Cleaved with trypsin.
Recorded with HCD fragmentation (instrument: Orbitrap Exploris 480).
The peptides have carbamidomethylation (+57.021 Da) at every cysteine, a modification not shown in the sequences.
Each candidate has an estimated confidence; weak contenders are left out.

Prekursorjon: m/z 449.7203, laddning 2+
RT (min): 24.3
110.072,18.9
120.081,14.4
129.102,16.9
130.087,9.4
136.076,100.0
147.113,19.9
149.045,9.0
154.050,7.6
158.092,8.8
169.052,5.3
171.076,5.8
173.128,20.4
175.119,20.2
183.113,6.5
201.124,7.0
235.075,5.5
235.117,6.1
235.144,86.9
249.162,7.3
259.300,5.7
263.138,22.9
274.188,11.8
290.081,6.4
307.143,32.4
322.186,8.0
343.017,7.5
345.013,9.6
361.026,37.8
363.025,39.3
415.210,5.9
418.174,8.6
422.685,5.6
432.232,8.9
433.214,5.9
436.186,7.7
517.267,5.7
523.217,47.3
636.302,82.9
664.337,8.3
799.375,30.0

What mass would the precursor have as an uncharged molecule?
Mass (neutral) 897.426 Da, computed as (m/z − 1.00728) × 2.

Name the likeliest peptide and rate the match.
VYLSECK, probability 0.99

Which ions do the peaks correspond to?
147.113 [y1 +K], 307.143 [y2 +C], 436.186 [y3 +E], 523.217 [y4 +S], 636.302 [y5 +L], 263.138 [b2 +VY], 129.102 [y1-H2O], 130.087 [y1-NH3], 418.174 [y3-H2O], 235.144 [a2], 173.128 [internal LS-CO], 183.113 [internal LS-H2O], 201.124 [internal LS], 290.081 [internal EC], 136.076 [imm Y]

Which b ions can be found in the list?
b2.

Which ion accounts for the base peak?
The m/z 136.076 peak is imm Y, meaning the immonium ion of tyrosine.

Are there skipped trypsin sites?
The peptide contains none.